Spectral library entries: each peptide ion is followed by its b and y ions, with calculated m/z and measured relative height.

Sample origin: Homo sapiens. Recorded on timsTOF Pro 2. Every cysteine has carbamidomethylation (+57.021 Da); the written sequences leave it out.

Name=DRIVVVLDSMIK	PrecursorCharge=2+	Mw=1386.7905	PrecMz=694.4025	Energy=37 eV
#mz|I (%)|annotation
478.269|27.1|y4
484.288|42.7|b4
583.356|39.6|b5
682.425|30.2|b6
706.380|65.6|y6
795.509|19.8|b7
805.449|100.0|y7
910.536|37.5|b8
997.568|18.8|b9
1128.608|44.8|b10
1241.692|55.2|b11
$$$$

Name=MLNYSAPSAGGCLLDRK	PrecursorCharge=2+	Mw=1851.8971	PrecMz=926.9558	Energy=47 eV
#mz|I (%)|annotation
303.214|96.1|y2
359.175|76.5|b3
531.325|95.1|y4
609.270|41.2|b5
804.440|100.0|y6
864.392|43.1|b8
918.483|65.7|y8
989.520|57.9|y9
1049.472|8.8|b11
1173.604|44.1|y11
1244.642|51.0|y12
1331.674|37.3|y13
1494.737|40.2|y14
1608.780|77.4|y15
$$$$

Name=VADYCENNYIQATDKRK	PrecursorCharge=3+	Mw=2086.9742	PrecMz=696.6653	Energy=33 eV
#mz|I (%)|annotation
431.309|44.9|y3
480.285|44.9|y8^2+
561.817|57.0|y9^2+
718.421|57.7|y6
740.381|28.2|y12^2+
820.396|60.9|y13^2+
846.479|34.0|y7
901.928|30.1|y14^2+
959.442|67.3|y15^2+
959.563|23.7|y8
966.362|41.0|b8
994.960|100.0|y16^2+
1129.426|13.5|b9
$$$$

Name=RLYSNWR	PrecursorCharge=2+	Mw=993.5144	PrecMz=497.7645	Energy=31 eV
#mz|I (%)|annotation
433.256|76.3|b3
475.241|61.9|y3
520.288|26.8|b4
562.273|51.6|y4
634.331|100.0|b5
725.337|89.7|y5
820.410|51.6|b6
838.421|34.0|y6
$$$$

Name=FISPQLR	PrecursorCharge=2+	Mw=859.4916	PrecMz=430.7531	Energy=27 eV
#mz|I (%)|annotation
261.160|90.2|b2
288.203|52.8|y2
416.262|45.5|y3
513.314|70.8|y4
600.346|100.0|y5
713.430|61.8|y6
$$$$

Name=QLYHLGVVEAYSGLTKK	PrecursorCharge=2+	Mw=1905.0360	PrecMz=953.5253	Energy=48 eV
#mz|I (%)|annotation
376.255|50.4|y3
405.213|54.5|b3
489.340|55.4|y4
542.272|65.3|b4
546.361|41.3|y5
633.393|56.2|y6
655.356|37.2|b5
712.378|100.0|b6
796.456|58.7|y7
811.446|16.5|b7
867.493|54.5|y8
910.515|47.1|b8
996.536|46.3|y9
1039.557|49.6|b9
1095.604|67.8|y10
1194.673|81.8|y11
1251.694|43.0|y12
1273.658|26.4|b11
1360.690|36.4|b12
1364.778|43.0|y13
1501.837|35.5|y14
1631.843|43.0|b15
$$$$

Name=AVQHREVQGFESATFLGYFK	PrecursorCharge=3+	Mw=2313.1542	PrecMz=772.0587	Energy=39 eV
#mz|I (%)|annotation
294.181|24.2|y2
299.171|15.7|b3
361.191|32.4|b6^2+
410.725|67.9|b7^2+
436.230|20.8|b4
457.245|14.3|y3
474.754|60.7|b8^2+
503.265|41.3|b9^2+
514.266|41.0|y4
517.271|31.7|y9^2+
576.799|32.4|b10^2+
592.331|16.4|b5
627.350|42.0|y5
641.320|100.0|b11^2+
655.327|50.5|y11^2+
684.836|14.0|b12^2+
720.355|45.4|b13^2+
721.374|28.0|b6
747.867|26.3|y13^2+
770.879|22.9|b14^2+
774.419|18.1|y6
820.442|14.7|b7
844.413|28.7|b15^2+
875.466|21.5|y7
929.466|28.3|b17^2+
939.973|42.0|y16^2+
946.503|35.5|y8
948.501|37.9|b8
1005.522|8.9|b9
1008.502|25.9|y17^2+
1010.997|32.4|b18^2+
1033.535|31.1|y9
1072.532|30.0|y18^2+
1152.591|15.7|b10
1162.578|30.7|y10
1309.646|14.7|y11
1366.668|17.7|y12
1368.666|21.5|b12
1439.703|15.0|b13
1494.726|18.1|y13
$$$$